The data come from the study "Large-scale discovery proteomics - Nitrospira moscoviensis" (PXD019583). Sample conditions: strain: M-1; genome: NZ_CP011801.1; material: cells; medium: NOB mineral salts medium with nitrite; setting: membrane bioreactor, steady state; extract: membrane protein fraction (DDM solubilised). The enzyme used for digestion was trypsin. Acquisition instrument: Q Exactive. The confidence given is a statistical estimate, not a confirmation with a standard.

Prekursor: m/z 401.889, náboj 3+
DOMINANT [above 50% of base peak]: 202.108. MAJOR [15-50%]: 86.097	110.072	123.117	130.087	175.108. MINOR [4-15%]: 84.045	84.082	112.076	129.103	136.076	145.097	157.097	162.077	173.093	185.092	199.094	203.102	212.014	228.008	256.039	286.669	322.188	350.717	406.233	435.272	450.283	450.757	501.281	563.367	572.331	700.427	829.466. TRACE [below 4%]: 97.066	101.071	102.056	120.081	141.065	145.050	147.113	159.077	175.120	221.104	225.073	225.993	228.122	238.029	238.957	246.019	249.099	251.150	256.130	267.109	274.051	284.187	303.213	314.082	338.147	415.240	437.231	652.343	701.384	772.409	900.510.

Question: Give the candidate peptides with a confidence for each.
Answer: TTTAEHLFRK - confident, 99%

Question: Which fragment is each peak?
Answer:
147.113  y1
303.213  y2
450.283  y3
563.367  y4
700.427  y5
350.717  y5++
829.466  y6
415.240  y6++
900.510  y7
450.757  y7++
501.281  y8++
203.102  b2
129.103  y1-H2O
130.087  y1-NH3
406.233  y6-H2O++
185.092  b2-H2O
175.108  a2
338.147  int AEH
84.045  E-H2O immonium
84.082  K-NH3 immonium
86.097  L/I immonium
102.056  E immonium
110.072  H immonium
120.081  F immonium

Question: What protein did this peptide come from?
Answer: Large ribosomal subunit protein uL13 (rplM, A0A0K2GC42), residues 86 to 95.

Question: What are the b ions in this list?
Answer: b2.